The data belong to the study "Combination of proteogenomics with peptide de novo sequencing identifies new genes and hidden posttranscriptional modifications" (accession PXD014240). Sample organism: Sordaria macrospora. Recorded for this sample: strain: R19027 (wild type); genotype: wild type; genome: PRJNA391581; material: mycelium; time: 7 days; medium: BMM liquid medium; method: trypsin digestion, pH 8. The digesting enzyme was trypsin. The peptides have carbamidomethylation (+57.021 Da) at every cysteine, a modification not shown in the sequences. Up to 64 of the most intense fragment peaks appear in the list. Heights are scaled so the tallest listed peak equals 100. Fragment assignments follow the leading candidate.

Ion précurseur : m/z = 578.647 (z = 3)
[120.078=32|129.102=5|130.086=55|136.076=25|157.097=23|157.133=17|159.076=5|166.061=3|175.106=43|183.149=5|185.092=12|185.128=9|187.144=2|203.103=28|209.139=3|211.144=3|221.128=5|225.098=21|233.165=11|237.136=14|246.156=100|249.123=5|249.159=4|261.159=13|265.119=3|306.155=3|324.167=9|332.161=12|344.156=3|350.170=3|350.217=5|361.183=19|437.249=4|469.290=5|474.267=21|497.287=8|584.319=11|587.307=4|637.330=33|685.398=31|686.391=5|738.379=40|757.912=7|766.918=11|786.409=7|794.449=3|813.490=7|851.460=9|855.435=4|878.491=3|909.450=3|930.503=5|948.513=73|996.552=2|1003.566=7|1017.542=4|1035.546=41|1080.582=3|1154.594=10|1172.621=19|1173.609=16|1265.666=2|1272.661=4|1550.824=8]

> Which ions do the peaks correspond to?
y(2) = 246.156; y(8) = 948.513; a(2) = 175.106; y(9) = 1035.546; y(6) = 738.379; y(5) = 637.330; b(2) = 203.103; Y immonium = 136.076; int(HS) = 225.098; y(4) = 474.267; y(3) = 361.183; int(VH) = 237.136; int(FL) = 261.159; b(2)-H2O = 185.092; b(3)-H2O = 332.161; int(FL-CO) = 233.165; y(10)-H2O = 1154.594; y(7) = 851.460; int(VHS) = 324.167; int(FLVH) = 497.287; b(7) = 786.409; int(LVH) = 350.217; int(TF) = 249.123; int(PL-CO) = 183.149; y(8)-H2O = 930.503; int(TF-CO) = 221.128; y(9)-H2O = 1017.542; int(LVHS) = 437.249; int(TY) = 265.119; int(VHS-H2O) = 306.155; int(PL) = 211.144; int(VH-CO) = 209.139; y(3)-NH3 = 344.156; b(3) = 350.170; b(9) = 996.552

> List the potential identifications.
1. TTFLVHSPLTYLDAR (99%)